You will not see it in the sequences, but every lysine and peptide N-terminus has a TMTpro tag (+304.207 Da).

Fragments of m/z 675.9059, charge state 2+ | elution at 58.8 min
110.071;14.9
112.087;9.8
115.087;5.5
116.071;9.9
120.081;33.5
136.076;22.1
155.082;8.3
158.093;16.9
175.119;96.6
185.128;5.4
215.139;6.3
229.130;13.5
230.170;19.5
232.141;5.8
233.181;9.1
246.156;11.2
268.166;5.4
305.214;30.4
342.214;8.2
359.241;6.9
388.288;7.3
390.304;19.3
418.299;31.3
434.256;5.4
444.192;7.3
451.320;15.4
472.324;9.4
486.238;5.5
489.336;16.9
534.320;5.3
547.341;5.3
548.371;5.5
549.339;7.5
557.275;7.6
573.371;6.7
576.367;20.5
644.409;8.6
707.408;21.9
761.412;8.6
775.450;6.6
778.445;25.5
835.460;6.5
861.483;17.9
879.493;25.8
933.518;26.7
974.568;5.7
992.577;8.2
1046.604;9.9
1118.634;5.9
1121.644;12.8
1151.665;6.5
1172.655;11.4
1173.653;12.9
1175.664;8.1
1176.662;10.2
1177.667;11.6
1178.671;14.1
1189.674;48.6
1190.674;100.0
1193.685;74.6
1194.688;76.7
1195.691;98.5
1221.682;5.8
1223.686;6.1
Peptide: LASMATLLAR
Posterior probability: 0.99
Molecular formula: C53[13C]7H108N14[15N]2O16S; Calculated monoisotopic mass: 1349.8025 Da; Precursor mass error: -3.9 ppm; Matched intensity: 38%; Backbone bonds with an ion: 9 of 9; Neutral mass: 1349.797 Da
Marked peaks:
110.071;14.9 "?"
112.087;9.8 "immonium R-NH3"
115.087;5.5 "?"
116.071;9.9 "?"
120.081;33.5 "?"
136.076;22.1 "?"
155.082;8.3 "?"
158.093;16.9 "y1-NH3"
175.119;96.6 "y1"
185.128;5.4 "?"
215.139;6.3 "?"
229.130;13.5 "y2-NH3"
230.170;19.5 "?"
232.141;5.8 "?"
233.181;9.1 "?"
246.156;11.2 "y2"
268.166;5.4 "?"
305.214;30.4 "cleaved tag"
342.214;8.2 "y3-NH3"
359.241;6.9 "y3"
388.288;7.3 "?"
390.304;19.3 "a1"
418.299;31.3 "b1"
434.256;5.4 "?"
444.192;7.3 "?"
451.320;15.4 "?"
472.324;9.4 "y4"
486.238;5.5 "?"
489.336;16.9 "b2"
534.320;5.3 "?"
547.341;5.3 "?"
548.371;5.5 "a3"
549.339;7.5 "?"
557.275;7.6 "?"
573.371;6.7 "y5"
576.367;20.5 "b3"
644.409;8.6 "y6"
707.408;21.9 "b4"
761.412;8.6 "?"
775.450;6.6 "y7"
778.445;25.5 "b5"
835.460;6.5 "?"
861.483;17.9 "b6-H2O"
879.493;25.8 "b6"
933.518;26.7 "y9"
974.568;5.7 "b7-H2O"
992.577;8.2 "b7"
1046.604;9.9 "?"
1118.634;5.9 "?"
1121.644;12.8 "?"
1151.665;6.5 "?"
1172.655;11.4 "?"
1173.653;12.9 "?"
1175.664;8.1 "?"
1176.662;10.2 "?"
1177.667;11.6 "?"
1178.671;14.1 "?"
1189.674;48.6 "?"
1190.674;100.0 "?"
1193.685;74.6 "?"
1194.688;76.7 "?"
1195.691;98.5 "?"
1221.682;5.8 "?"
1223.686;6.1 "?"

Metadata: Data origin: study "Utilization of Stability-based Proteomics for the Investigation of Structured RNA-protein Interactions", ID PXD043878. The sample analysed here came from Homo sapiens. The sample: strain: LNCaP; material: nuclear lysate. Digestion: trypsin. Fragmentation was carried out by HCD, with Orbitrap Exploris 480 as the instrument.